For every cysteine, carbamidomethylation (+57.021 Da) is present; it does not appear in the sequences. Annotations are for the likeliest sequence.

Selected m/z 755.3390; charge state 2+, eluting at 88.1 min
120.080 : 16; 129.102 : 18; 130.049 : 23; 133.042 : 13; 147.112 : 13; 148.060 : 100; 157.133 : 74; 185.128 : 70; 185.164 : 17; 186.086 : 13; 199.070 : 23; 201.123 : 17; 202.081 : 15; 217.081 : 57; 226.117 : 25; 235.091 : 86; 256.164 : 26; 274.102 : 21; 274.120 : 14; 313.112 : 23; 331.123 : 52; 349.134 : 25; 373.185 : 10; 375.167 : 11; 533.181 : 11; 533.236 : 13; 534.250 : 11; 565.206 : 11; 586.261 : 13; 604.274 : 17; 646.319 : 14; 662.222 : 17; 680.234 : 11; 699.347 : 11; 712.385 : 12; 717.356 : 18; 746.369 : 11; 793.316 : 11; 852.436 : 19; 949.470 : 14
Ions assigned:
* 130.049 = y1-H2O
* 133.042 = imm. C(cam)
* 148.060 = y1
* 157.133 = a2
* 185.128 = b2
* 202.081 = GGS internal
* 217.081 = y2-H2O
* 235.091 = y2
* 256.164 = b3
* 274.102 = y3-H2O
* 274.120 = CL internal
* 331.123 = y4-H2O
* 349.134 = y4
* 375.167 = TCL internal
* 565.206 = y6
* 586.261 = b6-H2O
* 604.274 = b6
* 662.222 = y7-H2O
* 680.234 = y7
* 699.347 = b7-H2O
* 717.356 = b7
* 793.316 = y8
Peptide candidates:
1. AIASTCLLDSEGGSE: 99%
Mods: only the fixed ones; Theoretical neutral mass: 1508.6665 Da; Bonds covered: 9 of 14; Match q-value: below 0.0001; Protein: Glutamine synthetase (LOC115592361, A0A671YVC0); Position in protein: 354-368; Order taken from the database: A1-I2, S4-C6, S10-E11

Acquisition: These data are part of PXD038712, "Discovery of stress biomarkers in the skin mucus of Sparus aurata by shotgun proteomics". Species of origin: Sparus aurata. Sample details: material: skin mucus; treatment: hypoxia. The digestion used trypsin. Instrument for these spectra: Q Exactive.